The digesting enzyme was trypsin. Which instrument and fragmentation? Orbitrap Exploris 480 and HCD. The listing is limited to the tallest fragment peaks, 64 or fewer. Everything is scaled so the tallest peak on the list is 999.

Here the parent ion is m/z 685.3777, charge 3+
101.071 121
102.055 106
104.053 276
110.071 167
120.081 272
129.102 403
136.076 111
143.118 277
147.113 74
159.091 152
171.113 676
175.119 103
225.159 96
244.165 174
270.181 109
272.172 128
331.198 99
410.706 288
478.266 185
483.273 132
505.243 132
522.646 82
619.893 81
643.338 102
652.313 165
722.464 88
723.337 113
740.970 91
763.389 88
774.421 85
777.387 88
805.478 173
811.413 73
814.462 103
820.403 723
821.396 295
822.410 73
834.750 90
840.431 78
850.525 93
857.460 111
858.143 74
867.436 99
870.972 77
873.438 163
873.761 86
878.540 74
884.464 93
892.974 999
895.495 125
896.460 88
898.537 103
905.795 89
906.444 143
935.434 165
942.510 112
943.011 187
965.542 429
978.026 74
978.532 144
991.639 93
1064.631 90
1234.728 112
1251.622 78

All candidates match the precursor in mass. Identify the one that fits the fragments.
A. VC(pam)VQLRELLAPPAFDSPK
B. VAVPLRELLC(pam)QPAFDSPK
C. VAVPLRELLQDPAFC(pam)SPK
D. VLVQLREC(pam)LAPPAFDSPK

C
Matches (b and y ions) = 4 for A, 10 for B, 16 for C and 4 for D.

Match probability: 0.90
Assignments: 147.113 y1+ +K, 244.165 y2+ +P, 331.198 y3+ +S, 505.243 y4+ +C(pam), 652.313 y5+ +F, 820.403 y7+ +PA, 410.706 y7++, 935.434 y8+ +D, 892.974 y15++, 942.510 y16++ +V, 978.026 y17++ +A, 171.113 b2+ +VA, 270.181 b3+ +V, 878.540 b8+, 991.639 b9+ +L, 1234.728 b11+ +QD, 129.102 y1-H2O+, 884.464 y15-NH3++, 143.118 a2+, 101.071 imm. Q, 102.055 imm. E, 120.081 imm. F, 943.011 y16++ iso1, 978.532 y17++ iso1